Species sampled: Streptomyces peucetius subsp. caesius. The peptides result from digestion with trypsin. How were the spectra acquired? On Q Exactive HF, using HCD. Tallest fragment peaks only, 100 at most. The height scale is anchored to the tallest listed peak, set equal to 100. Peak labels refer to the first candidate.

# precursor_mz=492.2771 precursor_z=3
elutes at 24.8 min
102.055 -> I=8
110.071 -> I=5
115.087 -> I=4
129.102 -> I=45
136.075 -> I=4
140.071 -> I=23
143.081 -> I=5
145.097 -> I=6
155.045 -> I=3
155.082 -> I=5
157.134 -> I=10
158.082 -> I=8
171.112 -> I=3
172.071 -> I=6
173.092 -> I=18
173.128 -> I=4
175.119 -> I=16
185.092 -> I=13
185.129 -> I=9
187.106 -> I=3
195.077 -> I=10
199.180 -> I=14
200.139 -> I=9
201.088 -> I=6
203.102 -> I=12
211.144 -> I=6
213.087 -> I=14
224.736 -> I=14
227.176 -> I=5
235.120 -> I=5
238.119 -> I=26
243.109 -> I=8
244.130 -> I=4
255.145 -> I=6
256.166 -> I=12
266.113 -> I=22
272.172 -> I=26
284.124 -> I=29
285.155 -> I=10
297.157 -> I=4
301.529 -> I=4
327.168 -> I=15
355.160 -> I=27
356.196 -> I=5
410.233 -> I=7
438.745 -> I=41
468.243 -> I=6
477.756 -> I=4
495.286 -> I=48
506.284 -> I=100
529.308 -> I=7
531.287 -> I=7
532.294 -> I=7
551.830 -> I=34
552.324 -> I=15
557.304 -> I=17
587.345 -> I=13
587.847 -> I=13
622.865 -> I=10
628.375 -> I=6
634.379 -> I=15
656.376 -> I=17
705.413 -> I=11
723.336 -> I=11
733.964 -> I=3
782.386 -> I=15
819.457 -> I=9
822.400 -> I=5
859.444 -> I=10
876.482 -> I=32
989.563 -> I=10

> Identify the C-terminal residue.
It is arginine (R).

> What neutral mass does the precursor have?
It comes to 1473.809 Da, via (m/z − 1.00728) × 3.

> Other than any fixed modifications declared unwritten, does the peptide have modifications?
Modifications to report: none.

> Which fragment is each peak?
506.284: y4
495.286: y9^2
438.745: y8^2
551.830: y10^2
876.482: y8
284.124: b3-18
355.160: b4-18
272.172: y2
173.092: int(TA)
175.119: y1
634.379: y5
199.180: int(LL-28)
213.087: b2-18
587.847: y11^2 13C
587.345: y11^2
256.166: int(AAL)
203.102: a2
705.413: y6
157.134: int(AL-28)
285.155: int(LGN)
622.865: y12^2
989.563: y9
200.139: int(AK)
185.129: int(AL)
819.457: y7
243.109: int(GNA)
102.055: a1
410.233: y7^2
145.097: int(TA-28)
172.071: int(GN)
468.243: b5-18
255.145: y2-17
235.120: int(PH)
155.082: int(TA-18)
227.176: int(LL)
356.196: int(LGNA)
143.081: int(AA)
110.071: imm H
244.130: int(TAA)
115.087: int(AA-28)
171.112: int(LG)

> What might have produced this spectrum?
ETAALLGNAKPHPR 0.99
Probably co-isolated: TREGLVVSDKMDK (3+, m/z 493.26): b5 557.304, b6 656.376, y6 723.336, y7 822.400